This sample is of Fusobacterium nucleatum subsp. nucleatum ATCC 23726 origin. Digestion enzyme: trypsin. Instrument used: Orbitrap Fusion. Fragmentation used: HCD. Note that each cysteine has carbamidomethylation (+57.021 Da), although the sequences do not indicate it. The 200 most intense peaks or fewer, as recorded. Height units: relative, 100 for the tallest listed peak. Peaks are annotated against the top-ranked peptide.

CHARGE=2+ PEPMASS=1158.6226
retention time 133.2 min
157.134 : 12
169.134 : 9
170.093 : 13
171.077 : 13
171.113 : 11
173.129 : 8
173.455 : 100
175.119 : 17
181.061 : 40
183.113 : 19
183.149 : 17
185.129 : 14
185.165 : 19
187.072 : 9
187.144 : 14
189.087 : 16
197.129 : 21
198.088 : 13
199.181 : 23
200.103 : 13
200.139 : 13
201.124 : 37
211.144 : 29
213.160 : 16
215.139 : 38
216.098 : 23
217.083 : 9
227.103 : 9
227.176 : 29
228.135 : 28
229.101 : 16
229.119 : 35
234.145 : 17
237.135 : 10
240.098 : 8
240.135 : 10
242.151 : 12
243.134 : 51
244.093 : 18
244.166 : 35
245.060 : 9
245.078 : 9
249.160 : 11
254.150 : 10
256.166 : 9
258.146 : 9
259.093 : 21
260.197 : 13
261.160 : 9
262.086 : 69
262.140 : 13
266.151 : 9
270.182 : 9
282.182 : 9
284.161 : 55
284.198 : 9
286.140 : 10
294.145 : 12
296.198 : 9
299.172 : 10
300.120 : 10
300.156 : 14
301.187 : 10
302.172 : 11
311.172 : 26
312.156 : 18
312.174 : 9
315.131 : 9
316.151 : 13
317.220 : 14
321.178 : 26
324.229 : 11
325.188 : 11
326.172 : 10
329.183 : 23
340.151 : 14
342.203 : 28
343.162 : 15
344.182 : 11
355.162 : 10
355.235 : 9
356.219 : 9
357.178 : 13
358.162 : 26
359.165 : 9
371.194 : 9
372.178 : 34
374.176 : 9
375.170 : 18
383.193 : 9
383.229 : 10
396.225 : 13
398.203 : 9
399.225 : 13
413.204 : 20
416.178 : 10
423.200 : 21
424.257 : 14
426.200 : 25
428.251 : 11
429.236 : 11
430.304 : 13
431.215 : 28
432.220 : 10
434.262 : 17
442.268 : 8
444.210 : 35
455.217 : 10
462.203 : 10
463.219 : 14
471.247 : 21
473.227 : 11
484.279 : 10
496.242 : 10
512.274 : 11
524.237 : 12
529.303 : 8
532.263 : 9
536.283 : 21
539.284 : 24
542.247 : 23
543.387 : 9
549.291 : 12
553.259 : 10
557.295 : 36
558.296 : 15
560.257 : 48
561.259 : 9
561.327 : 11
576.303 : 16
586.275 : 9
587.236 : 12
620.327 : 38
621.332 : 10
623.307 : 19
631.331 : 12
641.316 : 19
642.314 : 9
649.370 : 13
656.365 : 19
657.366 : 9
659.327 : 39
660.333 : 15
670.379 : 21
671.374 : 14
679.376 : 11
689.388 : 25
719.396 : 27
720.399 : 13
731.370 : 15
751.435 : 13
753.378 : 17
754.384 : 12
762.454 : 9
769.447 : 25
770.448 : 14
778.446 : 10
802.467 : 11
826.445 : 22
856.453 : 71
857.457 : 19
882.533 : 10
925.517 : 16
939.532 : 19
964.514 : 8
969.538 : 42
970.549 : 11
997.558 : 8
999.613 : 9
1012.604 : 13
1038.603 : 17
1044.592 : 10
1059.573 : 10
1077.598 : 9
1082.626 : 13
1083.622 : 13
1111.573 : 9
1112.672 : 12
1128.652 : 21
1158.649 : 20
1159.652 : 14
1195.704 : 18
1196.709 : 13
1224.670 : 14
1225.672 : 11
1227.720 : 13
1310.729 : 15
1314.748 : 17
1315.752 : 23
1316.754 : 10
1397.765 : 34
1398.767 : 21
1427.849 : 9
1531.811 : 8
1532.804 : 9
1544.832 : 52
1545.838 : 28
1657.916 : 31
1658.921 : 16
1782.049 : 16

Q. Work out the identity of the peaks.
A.
- y2, 234.15
- y3, 321.18
- y4, 434.26
- y5, 549.29
- y6, 620.33
- y7, 719.40
- y8, 856.45
- y9, 969.54
- y10, 1082.63
- y11, 1195.70
- y12, 1310.73
- y13, 1397.77
- y14, 1544.83
- y15, 1657.92
- b2, 189.09
- b3, 302.17
- b4, 431.22
- b5, 560.26
- b6, 659.33
- y5-NH3, 532.26
- b2-H2O, 171.08
- b3-H2O, 284.16
- b4-H2O, 413.20
- b5-H2O, 542.25
- b6-H2O, 641.32
- a6, 631.33
- int. VAD, 286.14
- int. ADI, 300.16
- int. SDL, 316.15
- int. TLE-H2O, 326.17
- int. EEV-H2O, 340.15
- int. EVI, 342.20
- int. TLE, 344.18
- int. EEV, 358.16
- int. LEE, 372.18
- int. VADI, 399.23
- int. HVAD, 423.20
- int. SDLI, 429.24
- int. IFSD, 463.22
- int. LEEV, 471.25
- int. TLEE, 473.23
- int. EEV 13C, 359.17
- b4 13C, 432.22
- b5 13C, 561.26
- y6 13C, 621.33
- b6-H2O 13C, 642.31
- b6 13C, 660.33
- y7 13C, 720.40
- y8 13C, 857.46
- y9 13C, 970.55
- y10 13C, 1083.62
- y11 13C, 1196.71
- y13 13C, 1398.77
- y14 13C, 1545.84
- y15 13C, 1658.92

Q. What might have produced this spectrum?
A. STLEEVIFSDLIIHVADISSK
Match confidence: high, 99%

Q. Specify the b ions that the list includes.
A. b2, b3, b4, b5 and b6.